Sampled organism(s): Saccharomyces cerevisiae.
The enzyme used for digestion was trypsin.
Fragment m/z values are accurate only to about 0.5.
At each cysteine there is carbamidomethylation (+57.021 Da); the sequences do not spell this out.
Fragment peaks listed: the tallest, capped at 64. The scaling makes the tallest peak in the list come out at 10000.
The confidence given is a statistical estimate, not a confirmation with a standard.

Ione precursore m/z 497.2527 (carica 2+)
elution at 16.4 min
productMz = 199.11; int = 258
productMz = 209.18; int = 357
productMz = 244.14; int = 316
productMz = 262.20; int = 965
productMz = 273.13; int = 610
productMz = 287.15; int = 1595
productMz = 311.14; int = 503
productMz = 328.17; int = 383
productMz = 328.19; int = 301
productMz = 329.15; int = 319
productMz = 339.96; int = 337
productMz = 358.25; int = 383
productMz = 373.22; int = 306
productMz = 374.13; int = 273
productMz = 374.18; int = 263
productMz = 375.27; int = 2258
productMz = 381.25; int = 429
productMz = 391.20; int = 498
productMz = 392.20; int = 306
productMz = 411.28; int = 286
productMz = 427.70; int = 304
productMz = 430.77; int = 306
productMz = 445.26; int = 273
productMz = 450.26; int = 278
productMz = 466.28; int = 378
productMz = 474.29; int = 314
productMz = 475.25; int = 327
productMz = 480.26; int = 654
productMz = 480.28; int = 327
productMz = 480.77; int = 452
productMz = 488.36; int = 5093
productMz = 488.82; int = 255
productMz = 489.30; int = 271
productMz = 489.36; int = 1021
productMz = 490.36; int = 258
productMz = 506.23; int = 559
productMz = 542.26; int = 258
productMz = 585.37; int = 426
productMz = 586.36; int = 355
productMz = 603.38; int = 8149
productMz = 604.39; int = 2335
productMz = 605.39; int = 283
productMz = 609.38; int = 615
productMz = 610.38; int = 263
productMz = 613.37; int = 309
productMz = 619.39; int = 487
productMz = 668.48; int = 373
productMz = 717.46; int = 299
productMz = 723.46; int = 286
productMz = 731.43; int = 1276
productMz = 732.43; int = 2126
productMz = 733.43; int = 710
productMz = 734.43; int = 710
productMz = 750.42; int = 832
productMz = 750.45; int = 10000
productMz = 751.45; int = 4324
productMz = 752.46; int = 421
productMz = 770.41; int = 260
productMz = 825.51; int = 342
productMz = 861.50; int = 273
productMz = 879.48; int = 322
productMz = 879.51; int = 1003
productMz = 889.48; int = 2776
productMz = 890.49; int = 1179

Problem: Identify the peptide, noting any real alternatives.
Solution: NEFDLISR
Est. probability: 99%

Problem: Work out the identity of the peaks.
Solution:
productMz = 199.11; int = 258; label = unknown
productMz = 209.18; int = 357; label = unknown
productMz = 244.14; int = 316; label = unknown
productMz = 262.20; int = 965; label = y2
productMz = 273.13; int = 610; label = unknown
productMz = 287.15; int = 1595; label = unknown
productMz = 311.14; int = 503; label = unknown
productMz = 328.17; int = 383; label = unknown
productMz = 328.19; int = 301; label = unknown
productMz = 329.15; int = 319; label = unknown
productMz = 339.96; int = 337; label = unknown
productMz = 358.25; int = 383; label = y3-NH3
productMz = 373.22; int = 306; label = b3-H2O
productMz = 374.13; int = 273; label = unknown
productMz = 374.18; int = 263; label = unknown
productMz = 375.27; int = 2258; label = y3
productMz = 381.25; int = 429; label = unknown
productMz = 391.20; int = 498; label = b3
productMz = 392.20; int = 306; label = unknown
productMz = 411.28; int = 286; label = unknown
productMz = 427.70; int = 304; label = unknown
productMz = 430.77; int = 306; label = unknown
productMz = 445.26; int = 273; label = unknown
productMz = 450.26; int = 278; label = unknown
productMz = 466.28; int = 378; label = unknown
productMz = 474.29; int = 314; label = unknown
productMz = 475.25; int = 327; label = unknown
productMz = 480.26; int = 654; label = unknown
productMz = 480.28; int = 327; label = unknown
productMz = 480.77; int = 452; label = unknown
productMz = 488.36; int = 5093; label = unknown
productMz = 488.82; int = 255; label = unknown
productMz = 489.30; int = 271; label = unknown
productMz = 489.36; int = 1021; label = unknown
productMz = 490.36; int = 258; label = unknown
productMz = 506.23; int = 559; label = b4
productMz = 542.26; int = 258; label = unknown
productMz = 585.37; int = 426; label = y5-H2O
productMz = 586.36; int = 355; label = unknown
productMz = 603.38; int = 8149; label = y5
productMz = 604.39; int = 2335; label = y5 isotope
productMz = 605.39; int = 283; label = unknown
productMz = 609.38; int = 615; label = unknown
productMz = 610.38; int = 263; label = unknown
productMz = 613.37; int = 309; label = unknown
productMz = 619.39; int = 487; label = b5
productMz = 668.48; int = 373; label = unknown
productMz = 717.46; int = 299; label = unknown
productMz = 723.46; int = 286; label = unknown
productMz = 731.43; int = 1276; label = unknown
productMz = 732.43; int = 2126; label = b6
productMz = 733.43; int = 710; label = unknown
productMz = 734.43; int = 710; label = unknown
productMz = 750.42; int = 832; label = unknown
productMz = 750.45; int = 10000; label = y6
productMz = 751.45; int = 4324; label = y6 isotope
productMz = 752.46; int = 421; label = unknown
productMz = 770.41; int = 260; label = unknown
productMz = 825.51; int = 342; label = unknown
productMz = 861.50; int = 273; label = y7-H2O
productMz = 879.48; int = 322; label = unknown
productMz = 879.51; int = 1003; label = y7
productMz = 889.48; int = 2776; label = unknown
productMz = 890.49; int = 1179; label = unknown

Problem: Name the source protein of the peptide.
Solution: Eukaryotic translation initiation factor 3 subunit C (NIP1, P32497), residues 144 to 151.

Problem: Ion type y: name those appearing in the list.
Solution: y2, y3, y5, y6 and y7.

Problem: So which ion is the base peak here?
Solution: Ion y6 is the peak at m/z 750.45: the last 6 residues (FDLISR), charge 1+.